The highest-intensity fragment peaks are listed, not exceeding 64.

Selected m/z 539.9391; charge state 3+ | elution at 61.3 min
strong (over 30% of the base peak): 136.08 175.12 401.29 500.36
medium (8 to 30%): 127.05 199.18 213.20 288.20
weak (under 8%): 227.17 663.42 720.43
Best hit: GDYRYNEGYVLLR
Probability: 99%
Elemental formula: C73H108N20O22
Calculated mass: 1616.7947 Da
Error: +0.5 ppm
Matched intensity: 92%
Cleavages seen: 6 of 12
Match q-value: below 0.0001
Residues the ladder does not order: G1-E7
Ions assigned:
| m/z | ion |
|---|---|
| 136.08 | Y immonium |
| 175.12 | y1 |
| 500.36 | y4 |
| 401.29 | y3 |
| 199.18 | int. LL-CO |
| 288.20 | y2 |
| 663.42 | y5 |
| 227.17 | int. LL |
| 720.43 | y6 |

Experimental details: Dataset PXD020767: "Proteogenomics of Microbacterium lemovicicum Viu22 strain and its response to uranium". The biological source of the sample is Microbacterium sp. LEw-1055. Enzyme: trypsin. Instrument used: Q Exactive HF.